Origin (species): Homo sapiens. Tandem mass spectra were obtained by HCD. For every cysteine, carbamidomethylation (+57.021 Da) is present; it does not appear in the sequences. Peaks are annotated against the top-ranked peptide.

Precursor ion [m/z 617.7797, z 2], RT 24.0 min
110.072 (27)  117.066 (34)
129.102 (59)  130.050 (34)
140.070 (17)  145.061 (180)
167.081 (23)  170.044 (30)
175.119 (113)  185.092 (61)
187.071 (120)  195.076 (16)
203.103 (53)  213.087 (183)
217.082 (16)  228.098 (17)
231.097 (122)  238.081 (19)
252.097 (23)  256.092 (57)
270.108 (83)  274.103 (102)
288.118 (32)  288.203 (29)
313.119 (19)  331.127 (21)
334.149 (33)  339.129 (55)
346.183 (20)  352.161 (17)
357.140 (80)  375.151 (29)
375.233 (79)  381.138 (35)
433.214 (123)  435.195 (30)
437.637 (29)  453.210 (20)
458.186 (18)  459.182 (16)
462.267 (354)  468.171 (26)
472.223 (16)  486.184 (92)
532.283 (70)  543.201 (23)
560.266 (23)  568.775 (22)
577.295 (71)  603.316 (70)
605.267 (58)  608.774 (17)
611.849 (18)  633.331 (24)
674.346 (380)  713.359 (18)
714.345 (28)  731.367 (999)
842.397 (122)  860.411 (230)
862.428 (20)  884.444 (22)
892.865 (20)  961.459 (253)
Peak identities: y1 = 175.119, y2 = 288.203, y3 = 375.233, y4 = 462.267, y5 = 577.295, y6 = 674.346, y7 = 731.367, y8 = 860.411, y9 = 961.459, b2 = 145.061, b3 = 274.103, b4 = 375.151, y5-NH3 = 560.266, y7-H2O = 713.359, y7-NH3 = 714.345, y8-H2O = 842.397, y9-H2O 2+ = 472.223, b3-H2O = 256.092, b4-H2O = 357.140, b5-H2O = 486.184, b6-H2O = 543.201, a2 = 117.066, precursor-H2O 2+ = 608.774, internal PD-CO = 185.092, internal GE = 187.071, internal ET-CO = 203.103, internal PD = 213.087, internal ET = 231.097, internal GPD = 270.108, internal GET = 288.118
Best candidate: SGETEGPDSSLR, 0.99
Chemical formula: C48H79N15O23 | Matched intensity: 79% | Backbone bonds with an ion: 10 of 11 | Species: Homo sapiens | Neutral mass: 1233.545 Da | Stretches of unproven order: S1-G2